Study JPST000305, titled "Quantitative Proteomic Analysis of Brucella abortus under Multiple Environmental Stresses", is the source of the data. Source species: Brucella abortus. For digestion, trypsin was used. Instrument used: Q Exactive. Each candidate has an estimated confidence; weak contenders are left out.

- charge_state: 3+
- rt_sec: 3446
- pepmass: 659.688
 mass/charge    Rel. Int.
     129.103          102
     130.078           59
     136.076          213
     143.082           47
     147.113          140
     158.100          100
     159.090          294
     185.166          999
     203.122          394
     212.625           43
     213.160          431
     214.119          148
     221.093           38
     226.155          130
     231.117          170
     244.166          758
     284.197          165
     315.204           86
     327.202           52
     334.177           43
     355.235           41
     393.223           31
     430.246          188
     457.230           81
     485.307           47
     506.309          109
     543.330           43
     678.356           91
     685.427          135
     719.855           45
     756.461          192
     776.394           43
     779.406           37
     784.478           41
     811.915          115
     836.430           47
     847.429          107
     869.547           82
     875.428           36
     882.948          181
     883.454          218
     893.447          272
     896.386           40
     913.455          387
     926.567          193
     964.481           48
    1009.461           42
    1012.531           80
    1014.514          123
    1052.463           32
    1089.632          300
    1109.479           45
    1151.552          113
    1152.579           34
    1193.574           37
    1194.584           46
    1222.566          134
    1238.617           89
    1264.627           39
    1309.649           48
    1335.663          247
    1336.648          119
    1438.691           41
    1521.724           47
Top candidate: LVAAAIEASHDDAGIIWPK
Confidence: almost certain, 99%
Modifications: none; Chemical formula: C90H141N23O27; Share of listed intensity explained: 53%; Bond coverage: 14 of 18; From protein: Proline--tRNA ligase (proS, Q57DT1); Position in protein: 324-342; Taxon: Brucella abortus; Neutral mass: 1976.042 Da; Order not shown by the fragments: L1-V2, S9-H10, G14-I15
Assignments: 129.103 -> y1-18, 143.082 -> int. AA, 147.113 -> y1, 159.090 -> imm(W), 185.166 -> a2, 213.160 -> b2, 214.119 -> int. AAA, 226.155 -> y2-18, 244.166 -> y2, 284.197 -> b3, 327.202 -> int. AAAI, 355.235 -> b4, 430.246 -> y3, 543.330 -> y4, 719.855 -> y13^2+, 776.394 -> y14^2+, 784.478 -> y7, 811.915 -> y15^2+, 847.429 -> y16^2+, 882.948 -> y17^2+, 883.454 -> y17^2+ iso1, 1014.514 -> y9, 1193.574 -> b12, 1194.584 -> b12 iso1, 1238.617 -> y11, 1264.627 -> b13, 1309.649 -> y12, 1438.691 -> y13
Likely also present: RPGWTSLDVAGGTGDIAFR (3+), giving 393.223 -> y3, 506.309 -> y4, 678.356 -> y6, 779.406 -> y7, 836.430 -> y8, 893.447 -> y9, 913.455 -> b8, 964.481 -> y10